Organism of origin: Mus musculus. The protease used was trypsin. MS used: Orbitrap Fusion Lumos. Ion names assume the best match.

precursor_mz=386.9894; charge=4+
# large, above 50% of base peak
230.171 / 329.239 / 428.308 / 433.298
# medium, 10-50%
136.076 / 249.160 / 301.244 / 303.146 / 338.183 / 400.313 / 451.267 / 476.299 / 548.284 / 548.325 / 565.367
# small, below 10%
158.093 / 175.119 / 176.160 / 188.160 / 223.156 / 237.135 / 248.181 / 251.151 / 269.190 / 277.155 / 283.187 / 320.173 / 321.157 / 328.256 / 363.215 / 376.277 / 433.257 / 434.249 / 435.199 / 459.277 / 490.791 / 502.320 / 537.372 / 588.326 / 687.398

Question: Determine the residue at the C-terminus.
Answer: Lysine (K).

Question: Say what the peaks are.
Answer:
imm(Y): 136.076
internal-HL-CO: 223.156
intact tag: 230.171
internal-VH: 237.135
internal-LY-CO: 249.160
internal-HL: 251.151
internal-LY: 277.155
b3 2+: 283.187
a1: 301.244
internal-YR: 320.173
b1: 329.239
y1: 376.277
a2: 400.313
b2: 428.308
internal-LYR: 433.257
y2: 433.298
y5 2+: 434.249
internal-YRN(deam): 435.199
y6 2+: 490.791
a3: 537.372
internal-LYRN(deam): 548.284
y3: 548.325
b3: 565.367
y4-NH3: 687.398

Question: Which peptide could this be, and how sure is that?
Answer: (tmt)-VVHLYRN(deam)GK(tmt)
Estimated probability: 99%

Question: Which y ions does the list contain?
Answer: y1, y2, y3, y5 and y6.

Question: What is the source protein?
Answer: Myelin-oligodendrocyte glycoprotein (Mog, Q61885), residues 75 to 83.